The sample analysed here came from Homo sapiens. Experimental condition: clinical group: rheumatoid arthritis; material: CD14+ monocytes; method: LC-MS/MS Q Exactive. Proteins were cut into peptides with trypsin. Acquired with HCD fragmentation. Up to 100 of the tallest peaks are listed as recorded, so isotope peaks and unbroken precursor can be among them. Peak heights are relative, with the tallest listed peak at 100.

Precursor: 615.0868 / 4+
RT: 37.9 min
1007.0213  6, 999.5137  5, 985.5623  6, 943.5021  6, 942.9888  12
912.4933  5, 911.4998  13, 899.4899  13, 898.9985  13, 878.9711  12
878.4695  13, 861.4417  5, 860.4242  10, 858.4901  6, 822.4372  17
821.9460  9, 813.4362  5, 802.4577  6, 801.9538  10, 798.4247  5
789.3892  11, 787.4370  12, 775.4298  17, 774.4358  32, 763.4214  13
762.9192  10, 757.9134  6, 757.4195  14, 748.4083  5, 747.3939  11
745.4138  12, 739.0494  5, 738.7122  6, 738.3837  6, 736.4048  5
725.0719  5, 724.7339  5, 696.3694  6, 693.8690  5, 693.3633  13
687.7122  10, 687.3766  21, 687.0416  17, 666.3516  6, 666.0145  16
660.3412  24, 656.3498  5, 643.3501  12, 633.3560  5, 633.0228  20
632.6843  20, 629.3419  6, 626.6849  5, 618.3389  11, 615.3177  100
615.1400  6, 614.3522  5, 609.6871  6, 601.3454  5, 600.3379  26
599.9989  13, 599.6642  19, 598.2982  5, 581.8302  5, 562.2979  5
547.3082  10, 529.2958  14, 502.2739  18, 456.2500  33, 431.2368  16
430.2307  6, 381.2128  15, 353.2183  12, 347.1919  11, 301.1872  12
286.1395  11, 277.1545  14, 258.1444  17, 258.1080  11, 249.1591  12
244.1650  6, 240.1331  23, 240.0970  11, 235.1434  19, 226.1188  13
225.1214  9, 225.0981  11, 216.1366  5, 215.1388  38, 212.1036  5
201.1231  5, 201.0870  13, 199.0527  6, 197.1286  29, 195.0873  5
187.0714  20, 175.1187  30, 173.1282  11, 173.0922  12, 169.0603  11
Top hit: EGVLYVGSKTKEGVVHGVATVAEK
Confidence: very high
Elemental formula: C109H181N29O35
Calculated mass: 2456.3275 Da
Explained intensity: 36%
Source protein: Alpha-synuclein (SNCA, P37840)
Protein positions: 35-58
Organism: Homo sapiens
Residues whose order the peaks leave open: E1-G2, G7-K9, T10-K11, G13-V15, G17-V18, T20-V21, A22-K24
Assigned peaks: 169.0603 -> b2-H2O, 187.0714 -> b2, 258.1444 -> a3, 286.1395 -> b3, 347.1919 -> y3, 381.2128 -> b4-H2O, 431.2368 -> b12+++, 456.2500 -> y9++, 529.2958 -> y5-H2O, 547.3082 -> y5, 562.2979 -> b5, 581.8302 -> b11++, 599.6642 -> y18+++, 599.9989 -> y18+++ iso1, 600.3379 -> y6-H2O, 601.3454 -> y6-H2O iso1, 618.3389 -> y6, 632.6843 -> y19+++, 633.0228 -> y19+++ iso1, 633.3560 -> y19+++ iso2, 643.3501 -> b6-H2O, 687.0416 -> y20+++, 687.3766 -> y20+++ iso1, 687.7122 -> y20+++ iso2, 724.7339 -> y21+++, 725.0719 -> y21+++ iso1, 757.4195 -> y8-NH3, 762.9192 -> y15++, 763.4214 -> y15++ iso1, 774.4358 -> y8, 898.9985 -> y18++, 911.4998 -> y9